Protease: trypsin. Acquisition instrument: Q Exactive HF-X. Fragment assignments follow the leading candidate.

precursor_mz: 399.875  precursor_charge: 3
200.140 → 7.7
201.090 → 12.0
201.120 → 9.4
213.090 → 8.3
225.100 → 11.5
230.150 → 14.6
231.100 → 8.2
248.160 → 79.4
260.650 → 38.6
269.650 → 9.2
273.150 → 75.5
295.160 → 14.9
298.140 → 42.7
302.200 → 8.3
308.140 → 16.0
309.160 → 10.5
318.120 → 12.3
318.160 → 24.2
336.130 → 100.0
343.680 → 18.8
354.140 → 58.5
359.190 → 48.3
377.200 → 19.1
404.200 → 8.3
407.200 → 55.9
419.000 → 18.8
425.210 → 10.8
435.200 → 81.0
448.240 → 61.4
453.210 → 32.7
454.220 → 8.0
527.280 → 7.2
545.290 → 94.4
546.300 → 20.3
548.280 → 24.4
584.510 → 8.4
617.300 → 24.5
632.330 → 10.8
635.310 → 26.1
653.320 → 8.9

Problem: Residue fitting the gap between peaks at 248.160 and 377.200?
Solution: The spacing comes out at 129.040. That corresponds to glutamate (E), residue mass 129.043.

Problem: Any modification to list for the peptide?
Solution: No modification to report.

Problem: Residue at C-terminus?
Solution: That is lysine (K).

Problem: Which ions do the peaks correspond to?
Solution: 225.100 (SH internal), 230.150 (y2-H2O), 248.160 (y2), 273.150 (y5^2+), 298.140 (PAE internal), 318.160 (b6-H2O^2+), 336.130 (b3-H2O), 354.140 (b3), 359.190 (y3-H2O), 377.200 (y3), 425.210 (a4), 435.200 (b4-H2O), 448.240 (y4), 453.210 (b4), 527.280 (y5-H2O), 545.290 (y5), 548.280 (b5-H2O), 632.330 (y6), 635.310 (b6-H2O), 653.320 (b6)

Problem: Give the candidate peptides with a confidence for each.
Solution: ESHVLSPAETK
P(correct): 0.99
Competing matches: n/a

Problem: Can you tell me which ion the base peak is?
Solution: That peak, m/z 336.130, is b3-H2O: the first 3 residues (ESH), charge 1+ after loss of water.

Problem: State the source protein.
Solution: Sarcosine dehydrogenase, mitochondrial (Sardh, Q64380), residues 179 to 189.

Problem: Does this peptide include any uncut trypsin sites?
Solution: Count: 0.

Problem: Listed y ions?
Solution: y2, y3, y4, y5 and y6.